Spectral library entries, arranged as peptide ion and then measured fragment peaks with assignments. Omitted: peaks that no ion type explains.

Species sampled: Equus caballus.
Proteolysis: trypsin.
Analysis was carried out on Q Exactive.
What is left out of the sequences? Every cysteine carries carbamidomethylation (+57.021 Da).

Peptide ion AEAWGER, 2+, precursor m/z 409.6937
[
• [102.0553,0.61] (Imm-E)
• [112.0871,0.05] (Imm-R-NH3)
• [158.0923,0.13] (y1-NH3)
• [159.0769,0.05] (GE-CO internal)
• [159.0915,0.35] (Imm-W)
• [173.0920,1.00] (a2)
• [175.1188,0.47] (y1)
• [183.0766,0.02] (b2-H2O)
• [187.0713,0.07] (GE internal)
• [201.0869,0.64] (b2)
• [230.1287,0.11] (AW-CO internal)
• [244.1079,0.03] (WG internal)
• [258.1237,0.10] (AW internal)
• [265.6211,0.09] (y4-NH3++)
• [272.1239,0.03] (b3)
• [287.1348,0.03] (y2-NH3)
• [304.1609,0.04] (y2)
• [315.1449,0.02] (AWG internal)
• [344.1562,0.15] (y3-NH3)
• [361.1826,0.48] (y3)
• [373.1513,0.03] (WGE internal)
• [530.2341,0.09] (y4-NH3)
• [547.2620,0.36] (y4)
• [601.2732,0.03] (y5-NH3)
• [618.2990,0.65] (y5)
• [729.3305,0.04] (y6-H2O)
• [747.3401,0.06] (y6)
]
Probability correct: 0.99

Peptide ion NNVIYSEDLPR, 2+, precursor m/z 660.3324
[
• [102.0554,0.08] (Imm-E)
• [112.0872,0.07] (Imm-R-NH3)
• [136.0755,0.17] (Imm-Y)
• [158.0923,0.14] (y1-NH3)
• [175.1188,0.50] (y1)
• [183.1491,0.14] (LP-CO internal)
• [185.1649,0.24] (VI-CO internal)
• [199.0713,0.08] (SE-H2O internal)
• [201.0984,0.11] (a2)
• [201.1232,0.17] (DL-CO internal)
• [211.1442,0.08] (LP internal)
• [212.0664,0.36] (b2-NH3)
• [213.1596,0.27] (VI internal)
• [217.0816,0.17] (SE internal)
• [229.0930,1.00] (b2)
• [229.1173,0.05] (DL internal)
• [255.1449,0.19] (y2-NH3)
• [272.1714,0.23] (y2)
• [311.1351,0.11] (b3-NH3)
• [328.1613,0.55] (b3)
• [385.2553,0.44] (y3)
• [495.1730,0.08] (YSED internal)
• [500.2846,0.10] (y4)
• [629.3252,0.07] (y5)
• [716.3565,0.22] (y6)
• [879.4200,0.49] (y7)
• [992.5038,0.39] (y8)
• [1091.5770,0.13] (y9)
]
Probability correct: 0.99

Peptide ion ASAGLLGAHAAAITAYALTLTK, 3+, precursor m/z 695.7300
[
• [110.0714,0.31] (Imm-H)
• [129.1021,0.23] (y1-H2O)
• [131.0816,0.58] (a2)
• [136.0755,1.00] (Imm-Y)
• [141.0654,0.20] (b2-H2O)
• [147.1126,0.25] (y1)
• [159.0765,0.41] (b2)
• [187.1440,0.10] (IT-CO internal)
• [197.1283,0.10] (IT-H2O internal)
• [207.1121,0.18] (AY-CO internal)
• [209.1030,0.19] (AH internal)
• [212.1030,0.28] (b3-H2O)
• [215.1388,0.26] (IT internal)
• [216.0976,0.16] (SAG internal)
• [235.1074,0.19] (AY internal)
• [248.1601,0.55] (y2)
• [266.1242,0.15] (GAH internal)
• [351.1771,0.14] (AHAA internal)
• [361.2439,0.19] (y3)
• [462.2910,0.37] (y4)
• [575.3748,0.24] (y5)
• [646.4117,0.27] (y6)
• [809.4774,0.33] (y7)
• [880.5114,0.19] (y8)
• [920.4940,0.22] (b11)
• [955.5361,0.12] (y20-NH3++)
• [981.5588,0.23] (y9)
• [991.5315,0.32] (b12)
]
Probability correct: 0.99